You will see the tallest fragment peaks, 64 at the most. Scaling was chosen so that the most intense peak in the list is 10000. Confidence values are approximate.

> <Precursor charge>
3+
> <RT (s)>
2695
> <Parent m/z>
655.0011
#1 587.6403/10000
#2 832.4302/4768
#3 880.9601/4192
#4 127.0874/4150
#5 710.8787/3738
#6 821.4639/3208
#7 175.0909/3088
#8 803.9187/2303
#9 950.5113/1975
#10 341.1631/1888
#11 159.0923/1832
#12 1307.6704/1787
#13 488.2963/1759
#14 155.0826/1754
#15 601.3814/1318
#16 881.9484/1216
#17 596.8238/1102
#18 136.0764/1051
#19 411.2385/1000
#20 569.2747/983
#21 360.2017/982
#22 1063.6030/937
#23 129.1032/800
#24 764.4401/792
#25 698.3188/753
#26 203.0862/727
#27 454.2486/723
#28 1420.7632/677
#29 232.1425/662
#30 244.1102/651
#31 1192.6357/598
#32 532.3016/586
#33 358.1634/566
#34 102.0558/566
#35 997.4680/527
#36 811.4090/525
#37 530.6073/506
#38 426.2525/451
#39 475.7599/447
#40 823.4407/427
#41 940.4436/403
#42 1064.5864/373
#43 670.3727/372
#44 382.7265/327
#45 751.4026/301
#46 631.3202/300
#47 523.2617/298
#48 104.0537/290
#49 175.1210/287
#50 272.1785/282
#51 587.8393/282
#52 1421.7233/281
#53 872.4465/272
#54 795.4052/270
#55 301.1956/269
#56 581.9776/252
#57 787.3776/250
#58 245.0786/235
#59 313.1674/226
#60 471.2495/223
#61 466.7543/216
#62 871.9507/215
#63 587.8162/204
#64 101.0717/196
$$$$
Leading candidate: AMPGWLDELEGYIKQGR
ID confidence: confident, 99%
Theoretical neutral mass: 1961.9669 Da
Mass error: +7.4 ppm
Matched intensity: 89%
Backbone bonds with an ion: 16 of 16
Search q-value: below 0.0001
Protein: Ferredoxin hydrogenase (DEACI_0833, A0A8S0WWC6)
Precursor neutral mass: 1961.981 Da
Peak labels: 175.12 y(1); 232.14 y(2); 360.20 y(3); 488.30 y(4); 601.38 y(5); 301.20 y(5)²⁺; 764.44 y(6); 382.73 y(6)²⁺; 821.46 y(7); 411.24 y(7)²⁺; 950.51 y(8); 475.76 y(8)²⁺; 1063.60 y(9); 532.30 y(9)²⁺; 1192.64 y(10); 596.82 y(10)²⁺; 1307.67 y(11); 1420.76 y(12); 710.88 y(12)²⁺; 803.92 y(13)²⁺; 832.43 y(14)²⁺; 880.96 y(15)²⁺; 587.64 y(15)³⁺; 631.32 y(16)³⁺; 203.09 b(2); 466.75 y(8)-H2O²⁺; 587.82 y(10)-H2O²⁺; 795.41 y(13)-NH3²⁺; 871.95 y(15)-H2O²⁺; 872.45 y(15)-NH3²⁺; 175.09 a(2); 127.09 int(PG-CO); 155.08 int(PG); 244.11 int(GW); 245.08 int(DE); 341.16 int(PGW); 358.16 int(LDE); 454.25 int(PGWL); 471.25 int(LDEL); 569.27 int(PGWLD); 698.32 int(PGWLDE); 101.07 immonium Q; 102.06 immonium E; 104.05 immonium M; 136.08 immonium Y; 159.09 immonium W

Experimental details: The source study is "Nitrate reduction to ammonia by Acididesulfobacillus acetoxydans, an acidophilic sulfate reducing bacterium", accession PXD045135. Organism(s): Acididesulfobacillus acetoxydans. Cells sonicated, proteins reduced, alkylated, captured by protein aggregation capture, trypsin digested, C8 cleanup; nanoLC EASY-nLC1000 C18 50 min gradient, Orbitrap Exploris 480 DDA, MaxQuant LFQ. Enzyme used for proteolysis: trypsin. Instrument: Orbitrap Exploris 480 (fragmentation by HCD).